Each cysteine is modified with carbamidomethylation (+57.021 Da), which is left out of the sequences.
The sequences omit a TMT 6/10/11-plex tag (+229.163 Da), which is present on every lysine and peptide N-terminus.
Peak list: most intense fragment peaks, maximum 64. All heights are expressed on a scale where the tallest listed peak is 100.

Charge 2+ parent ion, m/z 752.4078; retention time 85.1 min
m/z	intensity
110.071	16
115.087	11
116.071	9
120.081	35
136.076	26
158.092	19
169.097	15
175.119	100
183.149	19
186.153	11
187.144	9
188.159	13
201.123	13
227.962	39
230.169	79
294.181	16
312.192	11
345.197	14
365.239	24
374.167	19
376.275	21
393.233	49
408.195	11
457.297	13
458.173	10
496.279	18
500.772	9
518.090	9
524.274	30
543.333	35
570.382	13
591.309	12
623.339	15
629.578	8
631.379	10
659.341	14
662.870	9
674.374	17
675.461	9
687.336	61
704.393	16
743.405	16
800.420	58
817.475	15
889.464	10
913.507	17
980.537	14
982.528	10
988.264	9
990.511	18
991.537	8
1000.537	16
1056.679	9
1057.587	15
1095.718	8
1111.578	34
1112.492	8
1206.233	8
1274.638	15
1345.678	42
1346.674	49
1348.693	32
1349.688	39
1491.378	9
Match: YMYLISLSER
Reliability: 99%
Modifications: only the fixed ones | Theoretical neutral mass: 1502.8006 Da | Mass error: +0.3 ppm | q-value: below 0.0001 | Observed mass: 1502.801 Da
Peak assignments: [(175.119, "y(1)"), (230.169, "whole tag"), (687.336, "b(3)"), (800.420, "b(4)"), (393.233, "b(1)"), (1111.578, "y(9)"), (524.274, "b(2)"), (136.076, "Imm-Y"), (365.239, "a(1)"), (158.092, "y(1)-17"), (374.167, "y(3)-17"), (496.279, "a(2)"), (913.507, "b(5)"), (1000.537, "b(6)"), (743.405, "parent-18^2"), (704.393, "y(6)"), (817.475, "y(7)"), (980.537, "y(8)"), (659.341, "a(3)"), (201.123, "int(IS)"), (591.309, "y(5)"), (408.195, "int(MYL)"), (982.528, "b(6)-18")]

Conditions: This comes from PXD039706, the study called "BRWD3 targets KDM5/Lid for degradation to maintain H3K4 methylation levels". Sample source (organism): Drosophila melanogaster. Recorded for this sample: material: embryos; time: 18-24 h after egg laying; extract: anti-HA immunoprecipitation; mixed conditions: BRWD3-HA IP and Oregon-R control IP, 3 replicates each. Protease: trypsin. Tandem mass spectra were obtained on Orbitrap Fusion by means of HCD fragmentation.